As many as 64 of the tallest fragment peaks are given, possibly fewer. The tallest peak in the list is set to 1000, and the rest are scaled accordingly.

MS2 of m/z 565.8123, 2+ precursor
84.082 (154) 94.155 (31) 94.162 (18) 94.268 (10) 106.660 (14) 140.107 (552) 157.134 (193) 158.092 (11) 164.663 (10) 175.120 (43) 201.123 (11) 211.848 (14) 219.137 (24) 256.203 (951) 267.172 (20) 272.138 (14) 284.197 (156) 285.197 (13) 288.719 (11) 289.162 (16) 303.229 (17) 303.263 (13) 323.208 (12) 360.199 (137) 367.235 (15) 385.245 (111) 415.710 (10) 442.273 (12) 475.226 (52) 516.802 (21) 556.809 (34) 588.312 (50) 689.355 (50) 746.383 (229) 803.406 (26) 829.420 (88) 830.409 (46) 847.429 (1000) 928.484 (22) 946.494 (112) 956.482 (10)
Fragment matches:
y1 175.120
y2 289.162
y3 360.199
y4 475.226
y5 588.312
y6 689.355
y7 746.383
y8 847.429
y9 946.494
b2 284.197
b3 385.245
b4 442.273
y1-NH3 158.092
y2-NH3 272.138
y8-H2O 829.420
y8-NH3 830.409
y8-NH3++ 415.710
y9-H2O 928.484
b2-NH3 267.172
b3-H2O 367.235
a1 157.134
a2 256.203
precursor-H2O++ 556.809
int(VT) 201.123
Ranked matches:
1. K[Propionyl]VTGTLDANR | very likely
2. [Propionyl]-KVTGTLDANR | long shot
Positional isomers that this scan does not fully resolve.
Modifications: propionylation on K1 | Mass error: +0.8 ppm | Intensity explained: 78% | Cleavages seen: 9 of 9 | Protein's organism: Homo sapiens | Order not fixed by the main ion series: none

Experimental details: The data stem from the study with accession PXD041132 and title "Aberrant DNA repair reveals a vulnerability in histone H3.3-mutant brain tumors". Organism(s): Homo sapiens. The sample: strain: U2OS; material: cells (histone gel bands from total extract). The enzyme used for digestion was trypsin. Setup: Q Exactive HF, HCD.